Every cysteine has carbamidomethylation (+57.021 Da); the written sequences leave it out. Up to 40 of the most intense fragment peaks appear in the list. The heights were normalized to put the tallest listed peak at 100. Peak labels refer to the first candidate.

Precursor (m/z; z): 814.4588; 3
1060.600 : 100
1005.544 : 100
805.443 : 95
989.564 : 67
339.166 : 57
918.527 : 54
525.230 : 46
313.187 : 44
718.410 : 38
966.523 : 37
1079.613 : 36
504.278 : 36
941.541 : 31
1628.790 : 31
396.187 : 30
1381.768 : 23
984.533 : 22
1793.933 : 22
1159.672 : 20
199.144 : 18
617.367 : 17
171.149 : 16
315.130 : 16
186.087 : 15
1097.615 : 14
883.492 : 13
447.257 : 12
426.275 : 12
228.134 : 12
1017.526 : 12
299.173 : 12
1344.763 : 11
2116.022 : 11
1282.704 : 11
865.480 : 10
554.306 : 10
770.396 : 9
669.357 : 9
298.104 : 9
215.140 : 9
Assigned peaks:
1060.60,y11
805.44,y8
989.56,y10
918.53,y9
313.19,b3
718.41,y7
966.52,b10-H2O
1079.61,b11-H2O
504.28,y5
1381.77,b14
984.53,b10
1159.67,y12
199.14,b2
617.37,y6
171.15,a2
186.09,internal GQ
1097.62,b11
883.49,b9
447.26,y4
426.28,b4
228.13,internal NL
299.17,internal IGQ
1344.76,y14
1282.70,b13
865.48,b9-H2O
669.36,b7
215.14,internal TL
Putative peptide: VVNLGGETLTIGQVAAISTIGNSVK 0.99
Monoisotopic mass: 2440.3537 Da | Mass error: +0.4 ppm | Matched intensity: 67% | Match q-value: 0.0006 | Neutral mass: 2440.355 Da | Termini: one end was not made by the enzyme | Residues the ladder does not order: G5-E7, T8-L9, G12-Q13, N22-K25

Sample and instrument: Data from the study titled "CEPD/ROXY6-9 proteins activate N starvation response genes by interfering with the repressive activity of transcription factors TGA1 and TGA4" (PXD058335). The specimen is from Arabidopsis thaliana. Sample conditions: strain: Col-0; material: root; treatment: biotin 150 µM, 1 h; extract: streptavidin pull-down of biotinylated proteins. Cleavage enzyme: trypsin. The peptides were measured on Q Exactive HF. Peaks come from MaxQuant's processed lists, in which most multiply charged fragments are given as 1+.